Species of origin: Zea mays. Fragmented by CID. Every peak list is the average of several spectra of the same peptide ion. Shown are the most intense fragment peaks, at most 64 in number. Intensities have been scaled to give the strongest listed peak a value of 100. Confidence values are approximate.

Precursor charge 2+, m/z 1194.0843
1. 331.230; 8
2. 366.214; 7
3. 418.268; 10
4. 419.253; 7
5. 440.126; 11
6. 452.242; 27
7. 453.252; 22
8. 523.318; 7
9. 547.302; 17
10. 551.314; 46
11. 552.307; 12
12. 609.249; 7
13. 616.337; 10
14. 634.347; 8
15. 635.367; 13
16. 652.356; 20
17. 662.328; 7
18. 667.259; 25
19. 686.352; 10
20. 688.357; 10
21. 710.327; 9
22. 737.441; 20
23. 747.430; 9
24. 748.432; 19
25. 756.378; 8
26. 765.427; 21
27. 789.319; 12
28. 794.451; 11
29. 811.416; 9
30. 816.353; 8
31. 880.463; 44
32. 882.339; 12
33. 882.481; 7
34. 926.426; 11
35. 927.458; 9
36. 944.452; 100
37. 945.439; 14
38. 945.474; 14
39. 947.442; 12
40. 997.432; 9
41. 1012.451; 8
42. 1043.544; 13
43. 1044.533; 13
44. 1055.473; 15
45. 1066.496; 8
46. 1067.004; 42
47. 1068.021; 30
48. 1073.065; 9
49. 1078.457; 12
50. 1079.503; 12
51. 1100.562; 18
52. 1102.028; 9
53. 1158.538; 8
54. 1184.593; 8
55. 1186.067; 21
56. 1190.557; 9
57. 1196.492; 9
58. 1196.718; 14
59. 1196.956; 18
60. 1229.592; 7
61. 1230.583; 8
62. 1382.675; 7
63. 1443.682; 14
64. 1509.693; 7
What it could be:
- SPAPVVTIDGYEDVPANDESALK: 0.99
Formula: C104H163N25O39; Calculated mass: 2386.1540 Da; Intensity explained: 49%; Stretches of unproven order: S1-P2, P4-V5, G10-Y11, P15-N17, A21-K23
Peak annotations:
mz,ion
331.230,y3
418.268,y4
547.302,y5
662.328,y6
944.452,y9
1043.544,y10
1158.538,y11
1066.496,y20 2+
1102.028,y21 2+
452.242,b5
551.314,b6
652.356,b7
765.427,b8
880.463,b9
1100.562,b11
1229.592,b12
1443.682,b14
926.426,y9-H2O
634.347,b7-H2O
747.430,b8-H2O
523.318,a6
737.441,a8
945.439,y9 isotope
1044.533,y10 isotope
1230.583,b12 isotope